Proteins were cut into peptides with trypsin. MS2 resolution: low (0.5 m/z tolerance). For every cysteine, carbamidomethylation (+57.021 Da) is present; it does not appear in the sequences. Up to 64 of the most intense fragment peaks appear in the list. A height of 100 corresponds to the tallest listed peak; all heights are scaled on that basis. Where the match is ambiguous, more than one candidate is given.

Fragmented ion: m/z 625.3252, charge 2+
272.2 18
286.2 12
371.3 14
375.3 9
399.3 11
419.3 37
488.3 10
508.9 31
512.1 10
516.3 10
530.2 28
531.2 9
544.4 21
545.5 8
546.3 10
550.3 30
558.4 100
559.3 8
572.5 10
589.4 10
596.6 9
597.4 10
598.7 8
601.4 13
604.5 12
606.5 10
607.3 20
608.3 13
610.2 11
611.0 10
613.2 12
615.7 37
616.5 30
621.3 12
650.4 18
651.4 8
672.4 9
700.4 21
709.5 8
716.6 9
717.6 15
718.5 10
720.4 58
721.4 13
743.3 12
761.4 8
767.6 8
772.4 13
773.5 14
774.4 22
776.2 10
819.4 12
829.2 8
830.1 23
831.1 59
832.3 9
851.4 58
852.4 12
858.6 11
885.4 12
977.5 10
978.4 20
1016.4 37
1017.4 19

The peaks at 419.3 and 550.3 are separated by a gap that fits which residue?
Taking the difference yields 131.0, in agreement with methionine (M), residue mass 131.0.

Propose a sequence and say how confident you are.
1. IGDIMVAMFPR 99%

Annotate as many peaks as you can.
y2 at 272.2 | b3 at 286.2 | b4 at 399.3 | y3 at 419.3 | b5 at 530.2 | b5 iso1 at 531.2 | y4 at 550.3 | prec-18^2+ at 616.5 | y5 at 621.3 | b7 at 700.4 | y6 at 720.4 | y6 iso1 at 721.4 | y7 at 851.4 | y7 iso1 at 852.4 | b9 at 978.4

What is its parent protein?
FERM, RhoGEF and pleckstrin domain-containing protein 2 (A0A8W8IER1), residues 280 to 290 (not unique: other genes encoding it, 1).

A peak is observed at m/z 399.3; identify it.
The identity of the m/z 399.3 peak is b4: the first 4 residues (IGDI), charge 1+.

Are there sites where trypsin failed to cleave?
No.